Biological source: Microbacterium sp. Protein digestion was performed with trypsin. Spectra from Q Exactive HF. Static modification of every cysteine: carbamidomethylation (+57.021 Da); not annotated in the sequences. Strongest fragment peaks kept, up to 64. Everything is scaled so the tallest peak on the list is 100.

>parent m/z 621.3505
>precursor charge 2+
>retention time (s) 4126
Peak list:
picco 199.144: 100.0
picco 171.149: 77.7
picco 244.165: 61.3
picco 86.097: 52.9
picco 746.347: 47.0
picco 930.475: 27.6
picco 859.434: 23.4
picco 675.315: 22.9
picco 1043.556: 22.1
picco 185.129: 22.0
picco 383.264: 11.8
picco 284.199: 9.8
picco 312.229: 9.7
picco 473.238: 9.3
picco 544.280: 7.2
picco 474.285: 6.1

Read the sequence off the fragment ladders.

Neutral precursor mass: 1240.686 Da, from m/z 621.3505 at charge 2+.

Series: y; read from: C-terminus; start: water plus a proton (19.018):
y2 244.165: +225.147 = possibly K + P
y4 473.238: +229.073 = possibly D + N
y5 544.280: +71.042 = A
y6 675.315: +131.035 = M
y7 746.347: +71.032 = A
y8 859.434: +113.087 = L/I
y9 930.475: +71.041 = A
y10 1043.556: +113.081 = L/I
Subtract the last y ion from the whole peptide (MH+): 198.14 = a gap consistent with V + V

b ladder as read from the N-terminus, with a proton (1.007) as the base:
b2 199.144: +198.137 = a gap consistent with V + V
b3 312.229: +113.085 = L/I
b4 383.264: +71.035 = A

These singly charged ions give only part of the sequence: (198.137 Da)LALAMA(229.073 Da)(225.147 Da). L stands for leucine or isoleucine, which have the same mass.

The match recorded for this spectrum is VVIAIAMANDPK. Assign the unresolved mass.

VV weighs 198.137, for the gap of 198.137.
ND weighs 229.070, for the gap of 229.073.
PK weighs 225.148, for the gap of 225.147.
The whole peptide comes to 1240.685 Da, against 1240.686 measured.

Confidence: 99%
What each peak is: 244.165 (y2); 473.238 (y4); 544.280 (y5); 675.315 (y6); 746.347 (y7); 859.434 (y8); 930.475 (y9); 1043.556 (y10); 199.144 (b2); 312.229 (b3); 383.264 (b4); 171.149 (a2); 185.129 (internal-IA); 284.199 (internal-VIA); 86.097 (Imm-L/I)